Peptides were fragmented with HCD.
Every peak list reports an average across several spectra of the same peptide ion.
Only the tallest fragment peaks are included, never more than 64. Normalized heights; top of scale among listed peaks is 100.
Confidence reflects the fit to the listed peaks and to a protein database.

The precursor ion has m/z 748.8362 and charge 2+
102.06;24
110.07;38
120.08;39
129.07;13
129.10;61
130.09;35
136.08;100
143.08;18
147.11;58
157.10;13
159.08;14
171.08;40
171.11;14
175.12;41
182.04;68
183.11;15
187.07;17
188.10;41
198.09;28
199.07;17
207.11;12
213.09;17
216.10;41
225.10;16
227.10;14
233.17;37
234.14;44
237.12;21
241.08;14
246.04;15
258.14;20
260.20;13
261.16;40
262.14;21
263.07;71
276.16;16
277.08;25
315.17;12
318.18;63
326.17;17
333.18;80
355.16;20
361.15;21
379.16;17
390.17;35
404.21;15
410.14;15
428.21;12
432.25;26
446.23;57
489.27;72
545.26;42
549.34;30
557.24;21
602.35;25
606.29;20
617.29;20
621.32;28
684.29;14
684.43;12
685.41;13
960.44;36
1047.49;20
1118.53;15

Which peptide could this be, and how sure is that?
1. NTYASPEQW(+15.99)QEK (near certain)

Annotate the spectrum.
y1 = 147.11; y2 = 276.16; y3 = 404.21; y4 = 606.29; y7 = 960.44; b2 = 216.10; b3 = 379.16; y1-H2O = 129.10; y1-NH3 = 130.09; y2-H2O = 258.14; b2-H2O = 198.09; b2-NH3 = 199.07; b3-H2O = 361.15; a2 = 188.10; int. PEQ = 355.16; int. PEQW(+15.99) = 557.24; imm E = 102.06; imm Y = 136.08

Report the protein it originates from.
Phosphoenolpyruvate carboxykinase (ATP) (pckA, P22259), residues 498 to 509.

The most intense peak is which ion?
m/z 136.08 = imm Y; the immonium ion of tyrosine.

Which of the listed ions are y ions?
y1, y2, y3, y4 and y7.

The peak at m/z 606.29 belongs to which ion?
m/z 606.29, ion y4, the last 4 residues (WQEK), charge 1+.